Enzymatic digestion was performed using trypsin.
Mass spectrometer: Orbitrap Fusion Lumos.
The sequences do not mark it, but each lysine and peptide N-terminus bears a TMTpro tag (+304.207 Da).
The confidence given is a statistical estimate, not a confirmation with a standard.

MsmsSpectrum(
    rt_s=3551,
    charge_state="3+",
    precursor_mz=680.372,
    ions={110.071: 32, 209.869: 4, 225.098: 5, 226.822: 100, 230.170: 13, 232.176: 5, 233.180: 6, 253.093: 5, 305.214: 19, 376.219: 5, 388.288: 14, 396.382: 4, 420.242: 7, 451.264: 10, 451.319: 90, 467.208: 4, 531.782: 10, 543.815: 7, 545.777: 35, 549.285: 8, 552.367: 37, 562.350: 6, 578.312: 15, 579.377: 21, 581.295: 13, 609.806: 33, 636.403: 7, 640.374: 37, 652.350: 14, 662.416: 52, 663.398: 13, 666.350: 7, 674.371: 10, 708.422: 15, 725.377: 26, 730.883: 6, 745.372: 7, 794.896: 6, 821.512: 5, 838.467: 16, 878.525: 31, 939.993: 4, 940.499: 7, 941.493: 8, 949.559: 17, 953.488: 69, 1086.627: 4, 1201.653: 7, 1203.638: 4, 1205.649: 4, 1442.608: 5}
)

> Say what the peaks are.
- H immonium, 110.071
- int(N[+0.9840]H-CO), 225.098
- int(N[+0.9840]H), 253.093
- intact tag, 305.214
- b1+, 420.242
- y1+, 451.319
- y7++, 543.815
- b7++, 545.777
- y2-NH3+, 562.350
- b3+, 578.312
- y2+, 579.377
- b8++, 581.295
- b9++, 609.806
- b10++, 666.350
- prec-H2O+++, 674.371
- y3+, 708.422
- b4+, 725.377
- b12++, 794.896
- y4+, 821.512
- b5+, 838.467
- y5+, 878.525
- y6+, 949.559
- b6+, 953.488
- y7+, 1086.627
- y8+, 1201.653

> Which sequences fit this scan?
#1 DGTFIN[+0.9840]HAGLEQK (confidence 0.99)

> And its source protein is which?
NADH dehydrogenase I chain G (nuoG, Q6MIR8), residues 430 to 442.

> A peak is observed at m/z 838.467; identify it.
m/z 838.467 is assigned as b5+, that is, the first 5 residues (DGTFI), charge 1+.

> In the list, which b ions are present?
b1, b3, b4, b5, b6, b7, b8, b9, b10 and b12.

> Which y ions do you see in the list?
y1, y2, y3, y4, y5, y6, y7 and y8.